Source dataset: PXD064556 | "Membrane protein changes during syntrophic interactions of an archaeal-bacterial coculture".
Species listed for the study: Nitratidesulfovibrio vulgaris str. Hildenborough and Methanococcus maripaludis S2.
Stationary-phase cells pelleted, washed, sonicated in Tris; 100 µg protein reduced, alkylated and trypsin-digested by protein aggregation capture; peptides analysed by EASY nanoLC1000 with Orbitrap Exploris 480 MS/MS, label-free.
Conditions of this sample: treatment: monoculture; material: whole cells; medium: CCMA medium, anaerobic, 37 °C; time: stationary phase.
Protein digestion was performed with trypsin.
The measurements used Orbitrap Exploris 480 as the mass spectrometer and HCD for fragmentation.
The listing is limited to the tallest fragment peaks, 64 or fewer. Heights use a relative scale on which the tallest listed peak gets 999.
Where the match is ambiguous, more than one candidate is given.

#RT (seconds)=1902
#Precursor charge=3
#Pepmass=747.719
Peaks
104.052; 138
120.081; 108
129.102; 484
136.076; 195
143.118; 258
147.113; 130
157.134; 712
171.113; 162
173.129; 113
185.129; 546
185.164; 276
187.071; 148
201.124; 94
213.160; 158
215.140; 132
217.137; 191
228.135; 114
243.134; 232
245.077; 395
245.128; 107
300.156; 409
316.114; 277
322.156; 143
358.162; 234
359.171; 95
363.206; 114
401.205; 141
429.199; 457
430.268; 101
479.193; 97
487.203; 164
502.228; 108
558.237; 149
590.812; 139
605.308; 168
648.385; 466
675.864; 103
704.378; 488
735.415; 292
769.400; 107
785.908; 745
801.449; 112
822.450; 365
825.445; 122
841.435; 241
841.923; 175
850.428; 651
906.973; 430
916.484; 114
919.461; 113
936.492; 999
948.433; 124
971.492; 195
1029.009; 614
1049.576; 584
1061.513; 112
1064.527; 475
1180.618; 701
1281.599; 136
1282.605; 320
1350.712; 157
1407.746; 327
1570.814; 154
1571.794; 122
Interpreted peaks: 104.052: imm(M), 120.081: imm(F), 129.102: y1-H2O, 136.076: imm(Y), 143.118: GI-CO internal, 147.113: y1, 157.134: a2, 171.113: GI internal, 185.129: b2, 187.071: AD internal, 215.140: EL-CO internal, 228.135: IN internal, 243.134: EL internal, 245.077: DE internal, 300.156: b3, 316.114: ADE internal, 358.162: DEL internal, 401.205: a4, 429.199: b4, 487.203: DELE internal, 590.812: y10 2+, 648.385: y5, 675.864: y12 2+, 704.378: y13 2+, 735.415: y6, 785.908: y14 2+, 822.450: y7, 841.923: y15-NH3 2+, 850.428: y15 2+, 906.973: y16 2+, 919.461: y8-NH3, 936.492: y8, 948.433: b9, 971.492: y17 2+, 1029.009: y18 2+, 1049.576: y9, 1061.513: b10, 1064.527: y19 2+, 1180.618: y10, 1350.712: y12, 1407.746: y13, 1570.814: y14
Candidate peptides:
1. IADELEYGGIMINSSPTFRK - 99%
Molecular formula: C99H157N25O32S; Matched intensity: 81%; Bonds covered: 16 of 19; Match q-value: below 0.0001; Residues whose order the peaks leave open: P16-R19